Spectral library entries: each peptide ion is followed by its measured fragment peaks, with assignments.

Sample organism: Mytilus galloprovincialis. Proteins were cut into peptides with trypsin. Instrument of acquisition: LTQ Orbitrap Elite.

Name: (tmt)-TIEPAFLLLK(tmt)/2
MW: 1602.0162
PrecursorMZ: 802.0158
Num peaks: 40
110.072 8
120.081 14 imm. F
230.170 45 intact tag
253.242 78
255.262 83
259.262 6
259.275 100
303.223 9 a1
316.166 13 int PAF
331.218 29 b1
376.276 27 y1
416.307 9 a2
429.251 14 int PAFL
444.301 15 b2
474.077 6
489.361 15 y2
542.333 9 int PAFLL
545.352 13 a3
573.345 58 b3
602.444 9 y3
713.443 11 a5
715.527 8 y4
741.437 21 b5
860.511 12 a6
862.597 7 y5
863.029 6
873.704 6
888.500 18 b6
933.628 8 y6
935.761 8
1001.583 31 b7
1030.686 26 y7
1114.668 9 b8
1160.729 8
1166.009 7
1216.649 7
1373.868 9
1445.883 25
1448.877 12
1480.031 7
Reliability: secure, 99%

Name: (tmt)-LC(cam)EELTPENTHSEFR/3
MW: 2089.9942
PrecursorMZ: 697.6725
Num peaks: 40
102.054 12 imm. E
110.071 11 imm. H
136.075 14
204.134 13
230.170 12 intact tag
253.241 14
257.254 11
259.274 16
282.564 9
429.089 10
503.286 30 b2
525.975 10
530.086 10
538.260 13 y4
632.328 20 b3
654.223 11
657.375 16
675.317 13 y5
733.377 17 a4
761.369 100 b4
823.134 11
855.134 11
874.446 30 b5
877.370 11
890.405 18 y7
915.495 16
941.913 11
973.667 10
975.497 16 b6
1019.445 26 y8
1083.186 11
1099.503 11
1113.139 12
1116.504 64 y9
1159.460 12
1256.645 11
1404.445 13
1423.594 13
1491.840 12
1521.536 13
Reliability: secure, 99%

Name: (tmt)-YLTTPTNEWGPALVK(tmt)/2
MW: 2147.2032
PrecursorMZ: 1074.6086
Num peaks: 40
159.092 12 imm. W
230.170 77 intact tag
253.242 88
255.261 97
259.275 86
261.268 100
365.239 32 a1
376.276 41 y1
393.234 68 b1
442.193 14 int PTNE
475.344 21 y2
506.317 50 b2
563.338 12
579.373 12 a3
588.427 14 y3
607.364 72 b3
664.385 14
680.415 15 a4
690.402 18 b4-H2O
708.413 54 b4
756.520 58 y5
813.540 80 y6
986.301 10
999.621 51 y7
1020.549 30 b7
1105.559 11
1128.661 10 y8
1149.595 44 b8
1360.144 11
1392.697 27 b10
1435.824 10
1440.803 56 y11
1544.719 12
1642.703 10
1665.844 10
1802.641 10
1841.644 11
1885.411 10
1917.287 12
1964.183 10
Reliability: secure, 99%

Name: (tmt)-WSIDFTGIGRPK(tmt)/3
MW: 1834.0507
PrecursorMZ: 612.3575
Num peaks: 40
110.071 18
120.081 31 imm. F
136.076 7
159.091 6 imm. W
183.149 5
188.160 7
230.170 64 intact tag
248.181 16
253.242 61
255.249 5
255.261 68
261.268 100
343.254 6
365.239 4
376.276 9 y1
416.249 6 b1
473.328 29 y2
480.314 16
503.281 8 b2
627.381 11
669.425 10 y4-NH3
731.394 32 b4
856.551 5 y6
878.462 6 b5
948.540 4
957.600 6 y7
1036.534 12 b7
1066.593 6
1067.572 9
1104.662 6 y8
1149.618 4 b8
1219.705 7 y9
1220.693 5
1262.685 11
1419.817 15 y11
1518.795 7
1519.799 8
1520.802 13
1522.796 6
1526.814 6
Reliability: secure, 99%